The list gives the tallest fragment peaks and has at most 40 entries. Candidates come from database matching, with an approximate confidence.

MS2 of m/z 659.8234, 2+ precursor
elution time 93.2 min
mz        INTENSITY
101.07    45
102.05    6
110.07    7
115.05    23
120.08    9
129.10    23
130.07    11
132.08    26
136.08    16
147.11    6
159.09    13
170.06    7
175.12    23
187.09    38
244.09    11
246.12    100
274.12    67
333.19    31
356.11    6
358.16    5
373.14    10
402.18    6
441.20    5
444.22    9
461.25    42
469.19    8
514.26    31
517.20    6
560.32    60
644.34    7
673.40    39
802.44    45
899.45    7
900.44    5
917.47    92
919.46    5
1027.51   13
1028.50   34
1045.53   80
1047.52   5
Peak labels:
| m/z | ion |
|---|---|
| 175.12 | y(1) |
| 333.19 | y(3) |
| 461.25 | y(4) |
| 560.32 | y(5) |
| 673.40 | y(6) |
| 802.44 | y(7) |
| 917.47 | y(8) |
| 1045.53 | y(9) |
| 274.12 | b(2) |
| 402.18 | b(3) |
| 517.20 | b(4) |
| 444.22 | y(4)-NH3 |
| 900.44 | y(8)-NH3 |
| 1027.51 | y(9)-H2O |
| 1028.50 | y(9)-NH3 |
| 514.26 | y(9)-H2O^2 |
| 246.12 | a(2) |
| 244.09 | int. QD |
| 358.16 | int. DEI |
| 373.14 | int. QDE |
| 101.07 | imm(Q) |
| 102.05 | imm(E) |
| 159.09 | imm(W) |
Peptide call: SWQDEIVQGTR, near certain
Formula: C56H87N17O20; Monoisotopic mass: 1317.6313 Da; Precursor mass error: +0.7 ppm; Bonds covered: 8 of 10; Neutral mass: 1317.632 Da

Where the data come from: Sample source (organism): Homo sapiens. Fragmentation | HCD.